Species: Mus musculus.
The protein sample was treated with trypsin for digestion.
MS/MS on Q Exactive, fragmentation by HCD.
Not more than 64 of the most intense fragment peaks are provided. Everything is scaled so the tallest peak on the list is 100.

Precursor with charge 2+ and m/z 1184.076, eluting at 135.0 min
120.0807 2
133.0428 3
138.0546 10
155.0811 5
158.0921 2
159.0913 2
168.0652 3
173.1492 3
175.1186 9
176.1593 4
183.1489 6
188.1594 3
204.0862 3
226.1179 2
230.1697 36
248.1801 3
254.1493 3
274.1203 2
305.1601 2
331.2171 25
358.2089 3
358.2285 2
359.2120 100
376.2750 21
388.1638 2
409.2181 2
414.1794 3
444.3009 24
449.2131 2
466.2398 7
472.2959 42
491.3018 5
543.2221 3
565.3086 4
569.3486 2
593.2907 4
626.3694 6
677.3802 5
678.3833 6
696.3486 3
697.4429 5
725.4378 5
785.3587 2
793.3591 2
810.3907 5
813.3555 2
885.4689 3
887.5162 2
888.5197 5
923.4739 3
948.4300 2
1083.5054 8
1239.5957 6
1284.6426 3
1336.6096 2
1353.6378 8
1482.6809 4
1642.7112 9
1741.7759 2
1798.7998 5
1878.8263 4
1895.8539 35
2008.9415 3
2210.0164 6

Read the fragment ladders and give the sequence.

The precursor ion (m/z 1184.076, charge 2+) has a neutral mass of 2366.137 Da.

y series read C-terminus first; origin at water plus a proton (19.018):
y1 175.1186: +156.1008 = R
y3 409.2181: +234.0995 = a gap consistent with A + Y, or F + S, or H + P
y4 466.2398: +57.0217 = G
y5 565.3086: +99.0688 = V
y6 696.3486: +131.0400 = M
y7 810.3907: +114.0421 = N
y8 923.4739: +113.0832 = L/I
y9 1083.5054: +160.0315 = C(+57.02)
y 1239.5957: +156.0903 = a gap consistent with R, or G + V
y 1353.6378: +114.0421 = N
y 1482.6809: +129.0431 = E
y 1642.7112: +160.0303 = C(+57.02)
y 1741.7759: +99.0647 = V
y 1798.7998: +57.0239 = G
y 1895.8539: +97.0541 = P
y 2008.9415: +113.0876 = L/I
What is left from the last y ion to MH+: 358.20 = E with the terminal +229.16

The b-ion series, read from the N-terminus, with a start of 1.007 (one proton):
b1 359.2120: +358.2047 = E with the terminal +229.16
b2 472.2959: +113.0839 = L/I
b3 569.3486: +97.0527 = P
b4 626.3694: +57.0208 = G
b5 725.4378: +99.0684 = V
b6 885.4689: +160.0311 = C(+57.02)
b 1284.6426: +399.1737 = residues not identified by this step

What the steps support is [+229.1629]-ELPGVC[+57.0215]EN<156.0903>C[+57.0215]LNMVG<234.0995>R; they leave the rest open. Read L as L or I.

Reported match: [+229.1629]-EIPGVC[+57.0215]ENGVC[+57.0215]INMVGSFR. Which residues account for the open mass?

Gap 156.0903 -> GV (156.090)
Gap 234.0995 -> SF (234.100)
Total: 2366.138 Da calculated, 2366.137 Da from the precursor.

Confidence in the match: confident, 99%
Annotation:
175.1186,y1
409.2181,y3
466.2398,y4
565.3086,y5
696.3486,y6
810.3907,y7
923.4739,y8
1083.5054,y9
1239.5957,y11
1353.6378,y12
1482.6809,y13
1642.7112,y14
1741.7759,y15
1798.7998,y16
1895.8539,y17
948.4300,y17(2+)
2008.9415,y18
359.2120,b1
472.2959,b2
569.3486,b3
626.3694,b4
725.4378,b5
885.4689,b6
1284.6426,b10
158.0921,y1-NH3
305.1601,y2-NH3
449.2131,y4-NH3
793.3591,y7-NH3
1336.6096,y12-NH3
1878.8263,y17-NH3
331.2171,a1
444.3009,a2
697.4429,a5
155.0811,int. PG
254.1493,int. PGV
274.1203,int. C[+57.0215]I
388.1638,int. C[+57.0215]IN
414.1794,int. PGVC[+57.0215]
543.2221,int. PGVC[+57.0215]E
120.0807,imm. F
133.0428,imm. C(cam)
230.1697,cleaved tag